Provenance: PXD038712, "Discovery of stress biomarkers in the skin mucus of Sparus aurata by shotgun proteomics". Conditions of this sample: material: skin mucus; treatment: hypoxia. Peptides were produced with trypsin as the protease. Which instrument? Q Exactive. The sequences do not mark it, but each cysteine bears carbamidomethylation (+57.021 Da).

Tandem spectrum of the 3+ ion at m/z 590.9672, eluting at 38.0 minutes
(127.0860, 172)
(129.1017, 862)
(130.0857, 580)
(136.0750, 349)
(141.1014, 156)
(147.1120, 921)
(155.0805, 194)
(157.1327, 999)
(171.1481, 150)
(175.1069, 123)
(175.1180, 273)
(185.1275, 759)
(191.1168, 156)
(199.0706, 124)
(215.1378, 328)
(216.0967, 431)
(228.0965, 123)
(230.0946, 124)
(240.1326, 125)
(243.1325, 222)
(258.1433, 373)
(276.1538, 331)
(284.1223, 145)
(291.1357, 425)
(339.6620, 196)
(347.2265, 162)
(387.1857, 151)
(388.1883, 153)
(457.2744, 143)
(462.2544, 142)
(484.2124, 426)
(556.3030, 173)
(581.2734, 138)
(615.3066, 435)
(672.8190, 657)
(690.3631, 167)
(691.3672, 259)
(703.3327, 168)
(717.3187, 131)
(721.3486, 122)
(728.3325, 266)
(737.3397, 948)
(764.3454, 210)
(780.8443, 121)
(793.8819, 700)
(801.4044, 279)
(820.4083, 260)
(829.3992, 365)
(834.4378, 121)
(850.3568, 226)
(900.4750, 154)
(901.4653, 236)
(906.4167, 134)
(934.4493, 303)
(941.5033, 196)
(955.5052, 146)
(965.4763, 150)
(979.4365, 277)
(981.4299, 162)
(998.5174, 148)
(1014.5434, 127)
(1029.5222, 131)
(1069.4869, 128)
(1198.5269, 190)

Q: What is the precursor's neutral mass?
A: Neutral mass: 1769.880 Da; formula: (m/z − 1.00728) × 3.

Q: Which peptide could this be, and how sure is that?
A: LAIEDSNSPRPSVEEK
P(correct): 99%

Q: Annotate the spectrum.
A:
m/z 157.1327: a2+
m/z 737.3397: y13++
m/z 147.1120: y1+
m/z 129.1017: y1-H2O+
m/z 185.1275: b2+
m/z 793.8819: y14++
m/z 672.8190: y12++
m/z 130.0857: y1-NH3+
m/z 615.3066: y11++
m/z 258.1433: y2-H2O+
m/z 829.3992: y15++
m/z 276.1538: y2+
m/z 215.1378: int IE-CO
m/z 728.3325: y13-H2O++
m/z 243.1325: int IE
m/z 941.5033: y8+
m/z 387.1857: y3-H2O+